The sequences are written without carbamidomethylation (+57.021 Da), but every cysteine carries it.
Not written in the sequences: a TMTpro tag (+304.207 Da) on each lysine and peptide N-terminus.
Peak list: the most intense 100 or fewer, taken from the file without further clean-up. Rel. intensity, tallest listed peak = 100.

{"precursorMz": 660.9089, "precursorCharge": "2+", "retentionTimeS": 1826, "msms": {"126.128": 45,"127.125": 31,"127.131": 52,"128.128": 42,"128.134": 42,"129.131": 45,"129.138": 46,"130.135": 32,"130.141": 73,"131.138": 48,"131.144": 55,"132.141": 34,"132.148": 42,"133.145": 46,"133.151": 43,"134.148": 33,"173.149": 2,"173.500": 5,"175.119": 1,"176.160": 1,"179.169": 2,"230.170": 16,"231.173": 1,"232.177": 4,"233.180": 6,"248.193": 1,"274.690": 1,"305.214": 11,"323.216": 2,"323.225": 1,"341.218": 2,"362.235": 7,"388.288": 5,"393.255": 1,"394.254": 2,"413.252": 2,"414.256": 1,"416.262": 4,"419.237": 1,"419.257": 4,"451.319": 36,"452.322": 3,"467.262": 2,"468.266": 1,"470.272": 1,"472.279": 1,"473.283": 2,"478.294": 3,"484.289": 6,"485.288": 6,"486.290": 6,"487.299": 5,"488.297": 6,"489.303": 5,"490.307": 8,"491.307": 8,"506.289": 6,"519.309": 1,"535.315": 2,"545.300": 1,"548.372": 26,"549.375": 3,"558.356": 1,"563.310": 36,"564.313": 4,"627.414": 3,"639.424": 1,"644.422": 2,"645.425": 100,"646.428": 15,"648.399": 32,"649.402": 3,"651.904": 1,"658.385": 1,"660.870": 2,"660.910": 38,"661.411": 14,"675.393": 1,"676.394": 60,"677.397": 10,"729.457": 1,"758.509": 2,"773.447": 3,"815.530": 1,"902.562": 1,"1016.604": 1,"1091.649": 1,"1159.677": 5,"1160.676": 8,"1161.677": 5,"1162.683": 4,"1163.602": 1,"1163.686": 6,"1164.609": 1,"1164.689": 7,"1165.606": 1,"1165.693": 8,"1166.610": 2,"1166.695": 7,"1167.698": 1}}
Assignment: GGSGLPPK
Confidence: firm
Mods: only the fixed ones | Chemical formula: C47[13C]14H103N11[15N]4O16 | Monoisotopic mass: 1319.8058 Da | Precursor error: -2.0 ppm | Bond coverage: 7 of 7 | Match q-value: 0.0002 | Species: Rattus norvegicus | Observed mass: 1319.803 Da
Assignments:
reporter ion	126.128
reporter ion	127.125
reporter ion	127.131
reporter ion	128.128
reporter ion	128.134
reporter ion	129.131
reporter ion	129.138
reporter ion	130.135
reporter ion	130.141
reporter ion	131.138
reporter ion	131.144
reporter ion	132.141
reporter ion	132.148
reporter ion	133.145
reporter ion	133.151
reporter ion	134.148
tag ion	305.214
b1+	362.235
b2+	419.257
y1+	451.319
y1+ M+1	452.322
a3+	478.294
b3+	506.289
a4+	535.315
b4-H2O+	545.300
y2+	548.372
y2+ M+1	549.375
b4+	563.310
b4+ M+1	564.313
y3-H2O+	627.414
y3+	645.425
y3+ M+1	646.428
a5+	648.399
a5+ M+1	649.402
precursor-H2O++	651.904
b5-H2O+	658.385
precursor++	660.910
precursor++ M+1	661.411
b5+	676.394
b5+ M+1	677.397
y4+	758.509
b6+	773.447
y5+	815.530
y6+	902.562

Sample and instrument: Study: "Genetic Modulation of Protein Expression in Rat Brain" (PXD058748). The material is from Rattus norvegicus. The protein sample was treated with trypsin for digestion. MS2 spectra: HCD, acquired on Orbitrap Fusion.